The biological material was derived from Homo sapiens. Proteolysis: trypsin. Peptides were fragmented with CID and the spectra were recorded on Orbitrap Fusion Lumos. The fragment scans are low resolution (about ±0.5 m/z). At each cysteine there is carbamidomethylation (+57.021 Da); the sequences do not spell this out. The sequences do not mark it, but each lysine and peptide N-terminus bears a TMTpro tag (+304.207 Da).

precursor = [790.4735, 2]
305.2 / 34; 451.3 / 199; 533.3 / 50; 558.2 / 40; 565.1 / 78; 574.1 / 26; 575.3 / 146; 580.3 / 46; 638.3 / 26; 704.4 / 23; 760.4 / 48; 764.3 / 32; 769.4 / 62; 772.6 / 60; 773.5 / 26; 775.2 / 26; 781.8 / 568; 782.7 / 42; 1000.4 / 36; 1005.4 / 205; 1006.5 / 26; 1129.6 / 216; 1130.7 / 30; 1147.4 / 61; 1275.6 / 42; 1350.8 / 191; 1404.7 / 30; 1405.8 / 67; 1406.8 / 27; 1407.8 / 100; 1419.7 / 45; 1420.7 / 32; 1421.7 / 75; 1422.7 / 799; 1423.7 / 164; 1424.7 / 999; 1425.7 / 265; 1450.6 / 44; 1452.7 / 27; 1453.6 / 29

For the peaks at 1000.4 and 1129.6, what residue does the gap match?
Peak-to-peak difference 129.2; matches glutamate (E), residue mass 129.0.

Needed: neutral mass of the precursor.
In daltons, 1578.932, from (m/z − 1.00728) × 2.

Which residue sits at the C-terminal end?
It is lysine (K).

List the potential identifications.
NRPGSALEK (high, 95%)

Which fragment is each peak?
- 451.3: y1+
- 580.3: y2+
- 764.3: y4+
- 1005.4: y7+
- 575.3: b2+
- 1000.4: b7+
- 1129.6: b8+
- 558.2: b2-NH3+
- 781.8: precursor-H2O++
- 1006.5: y7+ M+1
- 1130.7: b8+ M+1